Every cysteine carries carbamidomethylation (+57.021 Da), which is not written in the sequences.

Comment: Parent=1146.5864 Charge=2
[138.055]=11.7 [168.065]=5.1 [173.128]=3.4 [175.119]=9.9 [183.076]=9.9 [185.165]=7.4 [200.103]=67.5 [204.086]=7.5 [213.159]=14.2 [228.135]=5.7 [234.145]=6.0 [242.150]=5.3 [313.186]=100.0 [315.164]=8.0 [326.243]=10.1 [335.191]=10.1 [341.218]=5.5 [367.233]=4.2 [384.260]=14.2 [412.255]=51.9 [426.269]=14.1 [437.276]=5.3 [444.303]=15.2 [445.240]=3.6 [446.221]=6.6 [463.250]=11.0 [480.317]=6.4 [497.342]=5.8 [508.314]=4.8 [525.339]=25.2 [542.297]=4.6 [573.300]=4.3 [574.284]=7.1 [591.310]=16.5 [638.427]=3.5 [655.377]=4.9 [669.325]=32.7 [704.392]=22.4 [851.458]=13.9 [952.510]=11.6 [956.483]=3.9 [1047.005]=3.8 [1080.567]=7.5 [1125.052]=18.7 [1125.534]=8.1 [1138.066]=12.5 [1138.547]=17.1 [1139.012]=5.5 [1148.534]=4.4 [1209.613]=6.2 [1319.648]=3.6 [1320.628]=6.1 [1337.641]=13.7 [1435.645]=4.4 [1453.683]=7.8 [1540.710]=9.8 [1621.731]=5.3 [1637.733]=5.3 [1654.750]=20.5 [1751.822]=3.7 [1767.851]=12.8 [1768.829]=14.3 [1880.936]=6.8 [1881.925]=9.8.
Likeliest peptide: AQLVIINSDEEQTFLQQTSK
Certainty: 0.99
PTMs: none; Chemical formula: C99H162N26O36; Calculated mass: 2291.1645 Da; Mass error: -2.7 ppm; Share of listed intensity explained: 70%; Bonds covered: 16 of 19; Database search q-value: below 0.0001; Taxon: Mus musculus; Order not fixed by the main ion series: A1-Q2, D9-E10, S19-K20
Assigned peaks: 313.186 [b3]; 200.103 [b2]; 412.255 [b4]; 525.339 [b5]; 704.392 [y6]; 1654.750 [y14]; 591.310 [y5]; 384.260 [a4]; 213.159 [int(LV)]; 851.458 [y7]; 1767.851 [y15]; 1138.066 [parent-NH3++]; 952.510 [y8]; 463.250 [y4]; 326.243 [int(LVI)]; 335.191 [y3]; 183.076 [b2-NH3]; 1540.710 [y13]; 1881.925 [y16 iso1]; 1453.683 [y12]; 1080.567 [y9]; 185.165 [int(LV-CO)]; 574.284 [y5-NH3]; 1880.936 [y16]; 446.221 [y4-NH3]; 1209.613 [y10]; 1320.628 [y11-H2O]; 234.145 [y2]; 497.342 [a5]; 228.135 [int(IN)]; 341.218 [int(QLV)]; 1637.733 [y14-NH3]; 242.150 [int(QL)]; 508.314 [b5-NH3]; 573.300 [y5-H2O]; 445.240 [y4-H2O]; 638.427 [b6]
Likely interfering peptide: TVNLNLWDTAGQEEYDRLR (2+), giving 175.119 [y1]; 315.164 [b3]; 444.303 [y3]; 655.377 [b6]; 956.483 [b8]; 1337.641 [y11]; 1751.822 [y14]

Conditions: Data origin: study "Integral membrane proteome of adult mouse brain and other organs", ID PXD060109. The sample comes from Mus musculus. Sample conditions: genotype: wild type; material: spleen; extract: integral membrane fraction (carbonate-extracted); time: adult. Proteins were cut into peptides with trypsin.